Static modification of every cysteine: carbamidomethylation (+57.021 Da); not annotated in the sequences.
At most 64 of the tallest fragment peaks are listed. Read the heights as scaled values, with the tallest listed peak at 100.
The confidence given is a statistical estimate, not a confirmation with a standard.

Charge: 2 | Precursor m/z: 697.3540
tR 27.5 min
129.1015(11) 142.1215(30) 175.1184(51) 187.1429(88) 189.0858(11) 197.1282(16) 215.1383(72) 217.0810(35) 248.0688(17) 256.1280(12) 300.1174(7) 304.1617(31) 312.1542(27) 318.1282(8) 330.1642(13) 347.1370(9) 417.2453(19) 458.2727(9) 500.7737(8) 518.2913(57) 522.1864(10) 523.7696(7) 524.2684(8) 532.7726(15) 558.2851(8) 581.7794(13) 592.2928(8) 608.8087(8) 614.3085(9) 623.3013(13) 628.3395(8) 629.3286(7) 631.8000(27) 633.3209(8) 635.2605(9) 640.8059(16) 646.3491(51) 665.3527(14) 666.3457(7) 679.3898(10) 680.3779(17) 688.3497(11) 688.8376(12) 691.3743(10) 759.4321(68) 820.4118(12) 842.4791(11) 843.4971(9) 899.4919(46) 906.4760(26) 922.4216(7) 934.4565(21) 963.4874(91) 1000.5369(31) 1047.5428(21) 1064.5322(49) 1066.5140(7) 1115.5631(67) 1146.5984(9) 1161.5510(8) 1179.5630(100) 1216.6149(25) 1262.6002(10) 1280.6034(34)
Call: ITDTGM[Oxidation]LQTIER
Est. probability: 0.99
PTMs: oxidation on M6
Molecular formula: C57H100N16O22S
Explained intensity: 80%
Cleavages seen: 11 of 11
Precursor neutral mass: 1392.693 Da
Stretches of unproven order: none
Assigned peaks:
175.1184: y(1)+
187.1429: a(2)+
189.0858: internal-TD-CO
197.1282: b(2)-H2O+
215.1383: b(2)+
217.0810: internal-TD
300.1174: internal-TDT-H2O
304.1617: y(2)+
312.1542: b(3)-H2O+
318.1282: internal-TDT
330.1642: b(3)+
417.2453: y(3)+
500.7737: y(9)-CH4SO++
518.2913: y(4)+
523.7696: y(9)-H2O++
524.2684: y(9)-H2O++ isotope
532.7726: y(9)++
608.8087: y(11)-CH4SO++
628.3395: y(5)-H2O+
629.3286: y(5)-NH3+
631.8000: y(11)-H2O++
635.2605: b(6)+
640.8059: y(11)++
646.3491: y(5)+
665.3527: precursor-CH4SO++
688.3497: precursor-H2O++
688.8376: precursor-NH3++
759.4321: y(6)+
899.4919: y(8)-CH4SO+
906.4760: y(7)+
963.4874: y(8)+
1000.5369: y(9)-CH4SO+
1064.5322: y(9)+
1115.5631: y(10)-CH4SO+
1161.5510: y(10)-H2O+
1179.5630: y(10)+
1216.6149: y(11)-CH4SO+
1262.6002: y(11)-H2O+
1280.6034: y(11)+

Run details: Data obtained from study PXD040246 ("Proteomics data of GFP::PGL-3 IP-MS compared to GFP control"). The sample under study is from Caenorhabditis elegans. The sample: material: embryos; treatment: heat stress (26 °C); extract: GFP-Trap immunoprecipitation. Protein cleavage by trypsin. For these measurements the instrument was Orbitrap Exploris 480 and fragmentation was done by HCD.